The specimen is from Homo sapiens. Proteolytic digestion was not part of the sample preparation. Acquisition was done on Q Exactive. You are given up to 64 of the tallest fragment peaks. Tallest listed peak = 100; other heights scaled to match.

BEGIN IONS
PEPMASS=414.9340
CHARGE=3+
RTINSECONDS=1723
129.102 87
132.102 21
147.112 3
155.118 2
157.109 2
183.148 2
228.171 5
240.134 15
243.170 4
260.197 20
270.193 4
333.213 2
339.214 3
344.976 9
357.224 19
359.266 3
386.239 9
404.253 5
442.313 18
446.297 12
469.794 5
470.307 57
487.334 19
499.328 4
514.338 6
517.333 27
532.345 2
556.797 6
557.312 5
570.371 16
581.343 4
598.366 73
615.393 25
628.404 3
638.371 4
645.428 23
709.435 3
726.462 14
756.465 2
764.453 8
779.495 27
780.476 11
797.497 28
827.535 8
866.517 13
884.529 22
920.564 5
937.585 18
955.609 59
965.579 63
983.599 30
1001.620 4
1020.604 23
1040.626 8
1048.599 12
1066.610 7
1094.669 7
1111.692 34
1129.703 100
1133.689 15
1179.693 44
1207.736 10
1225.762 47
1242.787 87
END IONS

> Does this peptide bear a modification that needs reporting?
No, none.

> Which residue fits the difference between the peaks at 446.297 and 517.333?
Peak-to-peak difference 71.036; matches alanine (A), residue mass 71.037.

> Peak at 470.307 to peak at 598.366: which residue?
That is a gap of 128.059, so it matches glutamine (Q) (residue mass 128.059).

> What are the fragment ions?
* 132.102 = y1
* 260.197 = y2
* 359.266 = y3
* 446.297 = y4
* 517.333 = y5
* 645.428 = y6
* 270.193 = b2
* 357.224 = b3
* 470.307 = b4
* 598.366 = b5
* 726.462 = b6
* 797.497 = b7
* 884.529 = b8
* 983.599 = b9
* 1111.692 = b10
* 243.170 = y2-17
* 499.328 = y5-18
* 628.404 = y6-17
* 756.465 = y7-17
* 339.214 = b3-18
* 581.343 = b5-17
* 709.435 = b6-17
* 779.495 = b7-18
* 780.476 = b7-17
* 866.517 = b8-18
* 1094.669 = b10-17
* 442.313 = a4
* 570.371 = a5
* 955.609 = a9
* 1242.787 = precursor
* 228.171 = int VK
* 386.239 = int KASV

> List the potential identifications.
RISLQKASVKL
Confidence: firm
Runners-up: n/a

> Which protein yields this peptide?
F-BAR and double SH3 domains protein 2 (FCHSD2, O94868), residues 183 to 193.